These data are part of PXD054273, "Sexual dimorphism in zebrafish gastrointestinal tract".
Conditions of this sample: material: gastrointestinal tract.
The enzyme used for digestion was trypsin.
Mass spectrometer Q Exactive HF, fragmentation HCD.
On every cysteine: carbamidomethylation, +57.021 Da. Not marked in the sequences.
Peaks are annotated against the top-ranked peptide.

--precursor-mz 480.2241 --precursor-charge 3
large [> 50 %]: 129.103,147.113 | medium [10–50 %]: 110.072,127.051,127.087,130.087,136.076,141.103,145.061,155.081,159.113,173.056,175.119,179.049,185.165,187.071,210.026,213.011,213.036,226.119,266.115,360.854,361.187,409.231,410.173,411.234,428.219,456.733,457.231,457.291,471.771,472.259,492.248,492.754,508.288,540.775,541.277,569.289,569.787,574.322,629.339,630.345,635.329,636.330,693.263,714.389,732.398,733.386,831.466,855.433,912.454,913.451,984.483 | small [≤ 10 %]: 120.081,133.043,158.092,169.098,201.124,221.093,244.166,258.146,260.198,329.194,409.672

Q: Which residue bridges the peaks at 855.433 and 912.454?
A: The gap amounts to 57.021; the matching residue is glycine (G) at residue mass 57.021.

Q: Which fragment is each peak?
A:
a2: 145.061
y1-NH3: 158.092
b2: 173.056
y1: 175.119
internal-GPA: 226.119
y3: 329.194
y8 2+: 428.219
y9 2+: 456.733
y9 2+ iso1: 457.231
y4: 457.291
y10 2+: 492.248
y11 2+: 540.775
y12 2+: 569.289
y6: 629.339
y8: 855.433
y9: 912.454

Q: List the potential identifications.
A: GDEGPAGPEGDKGPR (confidence 0.99)

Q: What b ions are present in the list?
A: b2.

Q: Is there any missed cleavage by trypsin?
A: 1, C-terminal to K12.

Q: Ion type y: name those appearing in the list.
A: y1, y3, y4, y6, y8, y9, y10, y11 and y12.